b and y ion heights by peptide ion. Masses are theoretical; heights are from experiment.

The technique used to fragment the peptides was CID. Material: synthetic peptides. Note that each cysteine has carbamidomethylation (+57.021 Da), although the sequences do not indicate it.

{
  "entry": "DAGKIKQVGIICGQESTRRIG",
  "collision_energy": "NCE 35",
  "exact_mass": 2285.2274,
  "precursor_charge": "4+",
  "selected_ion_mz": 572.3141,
  "peaks": [[167.780, 1, "y4 3+"], [173.116, 3, "y3 2+"], [187.071, 5, "b2"], [189.123, 1, "y2"], [201.463, 4, "y5 3+"], [205.127, 1, "b6 3+"], [230.473, 2, "y6 3+"], [243.140, 1, "b5 2+"], [244.093, 3, "b3"], [247.813, 1, "b7 3+"], [251.166, 1, "y4 2+"], [273.487, 1, "y7 3+"], [299.843, 1, "b9 3+"], [307.187, 1, "b6 2+"], [316.174, 1, "y8 3+"], [335.181, 1, "y9 3+"], [337.538, 1, "b10 3+"], [345.206, 6, "y6 2+"], [345.224, 6, "y3"], [371.216, 4, "b7 2+"], [372.188, 5, "b4"], [375.233, 2, "b11 3+"], [388.524, 5, "y10 3+"], [420.751, 7, "b8 2+"], [426.219, 15, "y11 3+"], [428.576, 3, "b12 3+"], [449.261, 5, "b9 2+"], [463.914, 5, "y12 3+"], [473.757, 9, "y8 2+"], [485.272, 13, "b5"], [490.270, 8, "b14 3+"], [501.326, 9, "y4"], [502.268, 25, "y9 2+"], [505.803, 14, "b10 2+"], [558.630, 20, "y15 3+"], [582.283, 50, "y10 2+"], [601.328, 11, "y16 3+"], [602.373, 7, "y5"], [613.367, 9, "b6"], [638.825, 55, "y11 2+"], [639.023, 55, "y17 3+"], [642.361, 7, "b12 2+"], [648.011, 4, "b18 3+"], [670.871, 6, "b13 2+"], [681.721, 27, "y18 3+"], [689.405, 6, "y6"], [695.367, 36, "y12 2+"], [700.728, 54, "y19 3+"], [723.878, 100, "y13 2+"], [724.407, 100, "y20 3+"], [734.901, 4, "b14 2+"], [741.425, 12, "b7"], [773.412, 37, "y14 2+"], [799.422, 3, "b15 2+"], [818.448, 2, "y7"], [837.441, 16, "y15 2+"], [840.494, 3, "b8"], [893.462, 1, "b17 2+"], [897.515, 2, "b9"], [901.489, 3, "y16 2+"], [946.506, 1, "y8"], [971.512, 1, "b18 2+"], [1003.528, 1, "y9"], [1010.599, 3, "b10"], [1049.563, 1, "b19 2+"], [1050.589, 1, "y19 2+"], [1086.108, 1, "y20 2+"], [1123.683, 1, "b11"], [1163.559, 1, "y10"]]
}

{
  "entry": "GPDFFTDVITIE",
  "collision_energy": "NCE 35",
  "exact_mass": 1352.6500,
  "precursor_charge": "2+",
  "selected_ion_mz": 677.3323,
  "peaks": [[261.145, 100, "y2"], [270.108, 4, "b3"], [362.192, 26, "y3"], [417.177, 4, "b4"], [475.276, 29, "y4"], [564.245, 23, "b5"], [574.345, 11, "y5"], [665.293, 8, "b6"], [689.372, 3, "y6"], [780.320, 7, "b7"], [790.419, 17, "y7"], [879.388, 39, "b8"], [937.488, 4, "y8"], [992.472, 79, "b9"], [1084.556, 1, "y9"], [1093.520, 25, "b10"], [1206.604, 28, "b11"]]
}

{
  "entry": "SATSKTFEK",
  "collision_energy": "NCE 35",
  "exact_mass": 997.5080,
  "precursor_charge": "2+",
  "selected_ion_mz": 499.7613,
  "peaks": [[147.113, 4, "y1"], [159.076, 5, "b2"], [238.129, 1, "b5 2+"], [260.124, 5, "b3"], [276.155, 3, "y2"], [326.687, 1, "y5 2+"], [347.156, 2, "b4"], [370.203, 2, "y6 2+"], [420.727, 100, "y7 2+"], [423.224, 5, "y3"], [426.709, 2, "b8 2+"], [456.245, 17, "y8 2+"], [475.251, 5, "b5"], [524.271, 17, "y4"], [576.299, 4, "b6"], [652.366, 12, "y5"], [723.367, 4, "b7"], [739.398, 29, "y6"], [840.446, 31, "y7"], [852.410, 16, "b8"], [911.483, 1, "y8"]]
}

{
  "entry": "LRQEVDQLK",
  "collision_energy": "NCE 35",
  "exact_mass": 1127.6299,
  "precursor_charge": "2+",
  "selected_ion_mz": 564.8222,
  "peaks": [[252.145, 1, "y4 2+"], [260.197, 7, "y2"], [264.150, 1, "b4 2+"], [270.192, 4, "b2"], [313.685, 1, "b5 2+"], [366.200, 1, "y6 2+"], [371.198, 31, "b6 2+"], [388.255, 28, "y3"], [398.251, 2, "b3"], [430.230, 1, "y7 2+"], [435.227, 12, "b7 2+"], [491.769, 7, "b8 2+"], [503.282, 9, "y4"], [508.280, 5, "y8 2+"], [527.294, 17, "b4"], [602.351, 11, "y5"], [626.362, 15, "b5"], [731.393, 3, "y6"], [741.389, 100, "b6"], [859.452, 9, "y7"], [869.448, 42, "b7"], [982.532, 53, "b8"]]
}

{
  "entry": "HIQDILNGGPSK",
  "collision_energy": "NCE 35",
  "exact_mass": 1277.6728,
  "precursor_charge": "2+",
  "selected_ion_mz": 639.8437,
  "peaks": [[234.145, 3, "y2"], [251.150, 52, "b2"], [280.145, 1, "y6 2+"], [331.198, 13, "y3"], [360.706, 1, "b6 2+"], [379.209, 3, "b3"], [388.219, 9, "y4"], [393.229, 1, "y8 2+"], [445.241, 27, "y5"], [446.238, 5, "b8 2+"], [494.236, 31, "b4"], [514.772, 2, "y10 2+"], [523.275, 3, "b10 2+"], [559.283, 22, "y6"], [566.791, 6, "b11 2+"], [571.314, 5, "y11 2+"], [607.320, 42, "b5"], [672.367, 18, "y7"], [720.404, 18, "b6"], [785.452, 29, "y8"], [834.447, 8, "b7"], [891.468, 5, "b8"], [900.479, 32, "y9"], [948.490, 9, "b9"], [1028.537, 100, "y10"], [1045.542, 1, "b10"], [1132.575, 7, "b11"], [1141.621, 15, "y11"]]
}

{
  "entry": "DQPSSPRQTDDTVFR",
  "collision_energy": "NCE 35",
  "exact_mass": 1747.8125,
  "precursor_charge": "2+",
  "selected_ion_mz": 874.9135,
  "peaks": [[322.187, 1, "y2"], [341.146, 1, "b3"], [421.256, 1, "y3"], [427.206, 1, "y7 2+"], [428.178, 1, "b4"], [448.715, 1, "b8 2+"], [491.235, 1, "y8 2+"], [499.239, 1, "b9 2+"], [515.210, 1, "b5"], [522.303, 15, "y4"], [569.286, 1, "y9 2+"], [612.262, 1, "b6"], [614.265, 1, "b11 2+"], [617.812, 1, "y10 2+"], [637.330, 16, "y5"], [661.328, 1, "y11 2+"], [704.844, 2, "y12 2+"], [714.323, 1, "b13 2+"], [752.357, 1, "y6"], [753.371, 8, "y13 2+"], [768.363, 2, "b7"], [787.858, 1, "b14 2+"], [817.400, 100, "y14 2+"], [853.405, 3, "y7"], [896.422, 1, "b8"], [981.464, 1, "y8"], [997.470, 4, "b9"], [1112.497, 15, "b10"], [1227.524, 12, "b11"], [1234.617, 1, "y10"], [1328.571, 1, "b12"], [1408.682, 1, "y12"], [1427.640, 1, "b13"], [1505.734, 1, "y13"], [1574.708, 2, "b14"]]
}

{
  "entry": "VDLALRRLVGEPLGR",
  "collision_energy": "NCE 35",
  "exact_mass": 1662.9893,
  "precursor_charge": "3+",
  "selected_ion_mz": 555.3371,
  "peaks": [[173.116, 1, "y3 2+"], [175.119, 4, "y1"], [215.103, 6, "b2"], [221.642, 4, "y4 2+"], [232.140, 2, "y2"], [286.164, 1, "y5 2+"], [328.187, 4, "b3"], [334.708, 1, "b6 2+"], [345.224, 2, "y3"], [364.208, 1, "y7 2+"], [399.224, 5, "b4"], [412.759, 17, "b7 2+"], [420.751, 1, "y8 2+"], [442.277, 77, "y4"], [469.301, 4, "b8 2+"], [498.801, 14, "y9 2+"], [512.308, 2, "b5"], [518.835, 3, "b9 2+"], [547.346, 6, "b10 2+"], [571.320, 4, "y5"], [576.852, 2, "y10 2+"], [611.867, 100, "b11 2+"], [628.341, 36, "y6"], [633.394, 2, "y11 2+"], [660.393, 33, "b12 2+"], [668.409, 4, "b6"], [716.935, 83, "b13 2+"], [725.454, 2, "y13 2+"], [727.410, 14, "y7"], [745.446, 43, "b14 2+"], [782.968, 2, "y14 2+"], [824.510, 1, "b7"], [840.494, 12, "y8"], [937.594, 1, "b8"], [996.595, 1, "y9"], [1036.663, 1, "b9"], [1093.684, 1, "b10"]]
}

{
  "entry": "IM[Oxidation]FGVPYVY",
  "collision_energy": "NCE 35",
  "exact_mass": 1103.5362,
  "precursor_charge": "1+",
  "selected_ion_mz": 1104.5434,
  "peaks": [[408.195, 1, "b3"], [444.213, 1, "y3"], [465.217, 2, "b4"], [541.266, 84, "y4"], [564.285, 37, "b5"], [640.334, 2, "y5"], [661.338, 2, "b6"], [697.356, 2, "y6"], [824.401, 32, "b7"], [844.424, 12, "y7"], [923.470, 100, "b8"], [991.459, 1, "y8"]]
}

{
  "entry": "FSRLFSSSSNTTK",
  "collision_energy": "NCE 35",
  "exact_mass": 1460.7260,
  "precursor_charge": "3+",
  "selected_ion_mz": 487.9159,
  "peaks": [[147.113, 5, "y1"], [175.108, 12, "y3 2+"], [232.129, 3, "y4 2+"], [235.108, 4, "b2"], [248.160, 3, "y2"], [252.650, 1, "b4 2+"], [275.645, 7, "y5 2+"], [319.161, 18, "y6 2+"], [326.184, 41, "b5 2+"], [349.208, 3, "y3"], [362.677, 23, "y7 2+"], [369.700, 21, "b6 2+"], [391.209, 5, "b3"], [413.216, 22, "b7 2+"], [456.732, 22, "b8 2+"], [463.251, 23, "y4"], [500.248, 2, "b9 2+"], [504.293, 8, "b4"], [550.283, 46, "y5"], [557.270, 2, "b10 2+"], [607.794, 15, "b11 2+"], [614.320, 20, "y11 2+"], [637.315, 100, "y6"], [651.361, 81, "b5"], [657.836, 35, "y12 2+"], [658.318, 35, "b12 2+"], [724.347, 34, "y7"], [738.393, 30, "b6"], [811.379, 19, "y8"], [825.425, 8, "b7"], [912.457, 2, "b8"], [958.448, 1, "y9"]]
}

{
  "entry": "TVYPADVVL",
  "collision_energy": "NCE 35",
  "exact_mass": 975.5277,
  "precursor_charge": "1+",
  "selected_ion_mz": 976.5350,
  "peaks": [[330.239, 1, "y3"], [364.187, 1, "b3"], [445.266, 2, "y4"], [461.239, 1, "b4"], [516.303, 1, "y5"], [532.277, 3, "b5"], [613.356, 97, "y6"], [647.304, 9, "b6"], [746.372, 98, "b7"], [776.419, 84, "y7"], [845.440, 100, "b8"], [875.487, 1, "y8"]]
}